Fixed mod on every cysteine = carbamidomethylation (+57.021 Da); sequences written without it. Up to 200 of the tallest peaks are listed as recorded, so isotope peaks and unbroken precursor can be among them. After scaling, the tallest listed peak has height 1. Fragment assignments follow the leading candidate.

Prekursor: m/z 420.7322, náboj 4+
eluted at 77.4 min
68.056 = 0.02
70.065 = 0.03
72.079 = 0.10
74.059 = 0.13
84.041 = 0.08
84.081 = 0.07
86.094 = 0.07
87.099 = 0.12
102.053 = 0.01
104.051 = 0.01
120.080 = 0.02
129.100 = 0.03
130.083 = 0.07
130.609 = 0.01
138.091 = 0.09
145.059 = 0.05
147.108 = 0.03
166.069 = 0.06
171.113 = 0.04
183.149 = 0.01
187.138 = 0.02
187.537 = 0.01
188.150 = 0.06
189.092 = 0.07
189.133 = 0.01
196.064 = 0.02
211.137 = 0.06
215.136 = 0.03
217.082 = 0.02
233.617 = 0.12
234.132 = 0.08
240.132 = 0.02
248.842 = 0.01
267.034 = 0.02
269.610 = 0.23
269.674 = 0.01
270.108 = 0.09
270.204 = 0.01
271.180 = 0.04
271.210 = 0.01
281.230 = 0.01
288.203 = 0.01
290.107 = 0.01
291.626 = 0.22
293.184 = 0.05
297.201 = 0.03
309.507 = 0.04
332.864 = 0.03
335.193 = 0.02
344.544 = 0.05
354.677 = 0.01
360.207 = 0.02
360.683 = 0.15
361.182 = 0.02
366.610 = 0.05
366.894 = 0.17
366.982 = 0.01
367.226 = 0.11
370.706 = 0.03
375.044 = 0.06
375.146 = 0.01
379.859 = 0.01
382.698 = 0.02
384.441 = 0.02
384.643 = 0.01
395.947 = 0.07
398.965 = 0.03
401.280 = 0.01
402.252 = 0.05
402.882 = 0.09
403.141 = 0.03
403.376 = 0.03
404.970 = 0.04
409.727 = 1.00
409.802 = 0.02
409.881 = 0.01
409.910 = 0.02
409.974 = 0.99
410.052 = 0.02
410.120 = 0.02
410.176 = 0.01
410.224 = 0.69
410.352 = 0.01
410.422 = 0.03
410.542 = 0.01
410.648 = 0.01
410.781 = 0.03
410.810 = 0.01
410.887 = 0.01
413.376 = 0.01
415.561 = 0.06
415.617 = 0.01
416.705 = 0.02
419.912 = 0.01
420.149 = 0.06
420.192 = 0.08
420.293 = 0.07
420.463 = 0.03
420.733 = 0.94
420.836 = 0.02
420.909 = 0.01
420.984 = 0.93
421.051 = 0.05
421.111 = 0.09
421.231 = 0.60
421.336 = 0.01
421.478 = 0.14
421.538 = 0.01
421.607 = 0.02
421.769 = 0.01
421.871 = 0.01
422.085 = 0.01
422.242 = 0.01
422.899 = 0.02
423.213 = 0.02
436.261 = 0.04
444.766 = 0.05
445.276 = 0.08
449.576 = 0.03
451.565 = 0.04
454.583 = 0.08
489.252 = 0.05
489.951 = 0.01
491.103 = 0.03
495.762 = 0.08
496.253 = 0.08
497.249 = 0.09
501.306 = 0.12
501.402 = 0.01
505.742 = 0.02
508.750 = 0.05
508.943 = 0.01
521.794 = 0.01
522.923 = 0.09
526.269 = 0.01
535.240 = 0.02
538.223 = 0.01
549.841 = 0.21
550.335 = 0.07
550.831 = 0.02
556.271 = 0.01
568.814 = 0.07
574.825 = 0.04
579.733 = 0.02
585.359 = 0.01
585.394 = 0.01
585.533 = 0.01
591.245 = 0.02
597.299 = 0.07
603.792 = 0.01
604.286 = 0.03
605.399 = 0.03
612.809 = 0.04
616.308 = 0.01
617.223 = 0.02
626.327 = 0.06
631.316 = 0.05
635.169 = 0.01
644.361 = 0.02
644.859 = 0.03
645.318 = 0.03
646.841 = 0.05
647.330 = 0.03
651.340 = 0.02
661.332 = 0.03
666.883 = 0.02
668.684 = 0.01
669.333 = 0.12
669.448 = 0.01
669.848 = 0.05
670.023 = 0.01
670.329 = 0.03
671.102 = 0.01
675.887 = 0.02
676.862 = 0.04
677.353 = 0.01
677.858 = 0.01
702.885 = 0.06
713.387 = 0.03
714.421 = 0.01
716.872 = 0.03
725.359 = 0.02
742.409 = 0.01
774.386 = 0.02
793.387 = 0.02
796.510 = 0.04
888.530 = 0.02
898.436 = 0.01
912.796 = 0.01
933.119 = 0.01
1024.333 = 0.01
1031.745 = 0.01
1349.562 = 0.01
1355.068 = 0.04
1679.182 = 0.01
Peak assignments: 70.065 is Imm-P; 72.079 is Imm-V; 74.059 is y1^2; 84.081 is Imm-K-NH3; 86.094 is Imm-L/I; 120.080 is Imm-F; 129.100 is y1-H2O; 215.136 is b2; 293.184 is y5^2; 366.894 is y9^3; 367.226 is y9^3 iso1; 420.733 is precursor^4; 420.984 is precursor^4 iso1; 421.231 is precursor^4 iso2; 421.478 is precursor^4 iso3; 436.261 is y7-NH3^2; 444.766 is y7^2; 451.565 is y11^3; 489.252 is y12^3; 501.306 is y8^2; 549.841 is y9^2; 585.359 is y5; 626.327 is y10^2; 702.885 is b12^2; 774.386 is b7-H2O; 888.530 is y7
Candidate: TLLTDPIFRPLVEK with a calcium ion in place of two protons (+37.947 Da); the site is not settled
Est. probability: 40%
Next best: something unlisted, 60%
Neutral mass: 1678.900 Da

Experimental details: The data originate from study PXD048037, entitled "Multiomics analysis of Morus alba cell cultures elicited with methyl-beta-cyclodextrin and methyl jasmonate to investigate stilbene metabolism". Sampled organism(s): Morus alba. Recorded for this sample: material: suspension culture cells; extract: total protein, phenol extraction, tryptic digest. For digestion, trypsin was used. Instrument used: 6550 iFunnel Q-TOF LC/MS. Fragmentation used: CID.